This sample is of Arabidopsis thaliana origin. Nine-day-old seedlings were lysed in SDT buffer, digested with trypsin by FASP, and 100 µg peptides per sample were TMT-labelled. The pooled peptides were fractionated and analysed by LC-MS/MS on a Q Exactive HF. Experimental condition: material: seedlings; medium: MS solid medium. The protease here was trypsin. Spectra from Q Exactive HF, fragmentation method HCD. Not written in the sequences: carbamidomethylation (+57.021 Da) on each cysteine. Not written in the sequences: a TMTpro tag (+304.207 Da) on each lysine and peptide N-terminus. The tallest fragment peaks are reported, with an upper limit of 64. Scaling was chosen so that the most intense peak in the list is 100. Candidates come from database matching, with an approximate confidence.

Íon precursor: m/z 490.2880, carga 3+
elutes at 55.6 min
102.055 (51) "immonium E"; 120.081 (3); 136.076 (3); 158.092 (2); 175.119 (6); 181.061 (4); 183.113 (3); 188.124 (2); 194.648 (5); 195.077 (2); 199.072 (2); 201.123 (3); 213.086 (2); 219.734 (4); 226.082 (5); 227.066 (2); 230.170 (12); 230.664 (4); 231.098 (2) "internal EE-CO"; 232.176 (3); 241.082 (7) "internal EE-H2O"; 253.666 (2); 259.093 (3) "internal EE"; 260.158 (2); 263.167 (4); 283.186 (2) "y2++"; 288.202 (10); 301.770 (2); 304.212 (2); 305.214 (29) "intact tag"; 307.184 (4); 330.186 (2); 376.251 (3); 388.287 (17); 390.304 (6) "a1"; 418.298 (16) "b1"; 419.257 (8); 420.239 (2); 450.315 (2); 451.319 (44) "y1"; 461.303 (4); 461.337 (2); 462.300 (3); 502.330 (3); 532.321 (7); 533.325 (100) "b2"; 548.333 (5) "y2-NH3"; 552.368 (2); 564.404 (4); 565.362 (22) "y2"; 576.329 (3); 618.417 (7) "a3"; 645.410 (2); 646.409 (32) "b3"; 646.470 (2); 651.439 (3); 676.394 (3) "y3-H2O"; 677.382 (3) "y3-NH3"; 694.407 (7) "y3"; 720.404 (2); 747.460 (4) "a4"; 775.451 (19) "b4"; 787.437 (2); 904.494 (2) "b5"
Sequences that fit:
  LDLEENK - probable, 95%
Modified residues: only the fixed ones
Elemental formula: C52[13C]14H111N11[15N]4O21
Monoisotopic mass: 1467.8430 Da
Mass error: -0.6 ppm
Bonds covered: 6 of 6
Precursor neutral mass: 1467.842 Da
Order taken from the database: none